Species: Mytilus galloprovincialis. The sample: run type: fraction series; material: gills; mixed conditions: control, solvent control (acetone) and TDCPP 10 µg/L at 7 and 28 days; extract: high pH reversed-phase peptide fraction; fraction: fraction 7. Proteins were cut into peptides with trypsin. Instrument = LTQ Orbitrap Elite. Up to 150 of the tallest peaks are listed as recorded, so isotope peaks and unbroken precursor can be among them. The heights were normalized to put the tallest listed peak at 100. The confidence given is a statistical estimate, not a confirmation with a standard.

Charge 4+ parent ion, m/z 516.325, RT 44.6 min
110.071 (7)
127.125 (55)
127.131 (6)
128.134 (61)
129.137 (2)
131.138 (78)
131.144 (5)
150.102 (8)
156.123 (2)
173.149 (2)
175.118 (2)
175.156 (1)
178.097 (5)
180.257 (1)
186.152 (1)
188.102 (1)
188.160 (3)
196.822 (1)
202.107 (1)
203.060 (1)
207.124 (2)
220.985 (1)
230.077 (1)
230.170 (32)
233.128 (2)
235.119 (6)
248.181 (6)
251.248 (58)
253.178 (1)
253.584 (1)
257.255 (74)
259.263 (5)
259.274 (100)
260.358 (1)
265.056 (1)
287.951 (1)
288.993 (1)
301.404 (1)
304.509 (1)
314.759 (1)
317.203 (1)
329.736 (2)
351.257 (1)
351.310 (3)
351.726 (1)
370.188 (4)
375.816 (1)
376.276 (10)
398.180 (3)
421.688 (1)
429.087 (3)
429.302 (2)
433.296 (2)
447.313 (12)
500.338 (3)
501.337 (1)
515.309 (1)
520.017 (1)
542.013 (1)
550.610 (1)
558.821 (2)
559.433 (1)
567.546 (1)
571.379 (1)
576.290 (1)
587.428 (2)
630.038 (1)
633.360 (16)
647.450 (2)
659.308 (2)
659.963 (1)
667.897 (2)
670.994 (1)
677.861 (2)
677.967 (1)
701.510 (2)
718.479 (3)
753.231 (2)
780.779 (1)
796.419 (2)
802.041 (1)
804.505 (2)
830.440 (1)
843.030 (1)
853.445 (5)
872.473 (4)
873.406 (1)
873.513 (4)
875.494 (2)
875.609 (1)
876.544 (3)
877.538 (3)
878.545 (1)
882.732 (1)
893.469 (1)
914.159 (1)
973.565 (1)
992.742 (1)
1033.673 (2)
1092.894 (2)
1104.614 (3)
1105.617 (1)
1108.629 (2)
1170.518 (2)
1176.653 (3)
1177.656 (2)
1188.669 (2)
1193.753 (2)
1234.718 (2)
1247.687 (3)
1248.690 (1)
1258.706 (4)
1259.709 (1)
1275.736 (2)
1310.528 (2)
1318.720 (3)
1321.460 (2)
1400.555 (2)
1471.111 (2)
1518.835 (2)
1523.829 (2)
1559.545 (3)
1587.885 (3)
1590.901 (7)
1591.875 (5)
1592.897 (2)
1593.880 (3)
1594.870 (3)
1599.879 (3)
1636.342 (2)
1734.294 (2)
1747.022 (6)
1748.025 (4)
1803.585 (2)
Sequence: (+229.16)-K(+229.16)AAAGGDSAAK(+229.16)AK(+229.16)
ID confidence: 0.90
Alternative assignments: none
Monoisotopic mass: 2061.2718 Da | Share of listed intensity explained: 36% | Bonds covered: 8 of 12 | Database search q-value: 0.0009 | Protein: Uncharacterized protein (MGAL_10B073711, A0A8B6FF45) | Species: Mytilus galloprovincialis | Order taken from the database: A3-D7
Fragment matches: y_1 376.276 | y_2 447.313 | y_4 875.609 | y_6 1033.673 | b_1 587.428 | b_2^2 329.736 | b_8^2 558.821 | b_10 1258.706 | y_2-18 429.302 | a_1 559.433 | a_3 701.510 | whole tag 230.170 | tag reporter 127.125 | tag reporter 127.131 | tag reporter 128.134 | tag reporter 129.137 | tag reporter 131.138 | tag reporter 131.144 | b_10+i 1259.709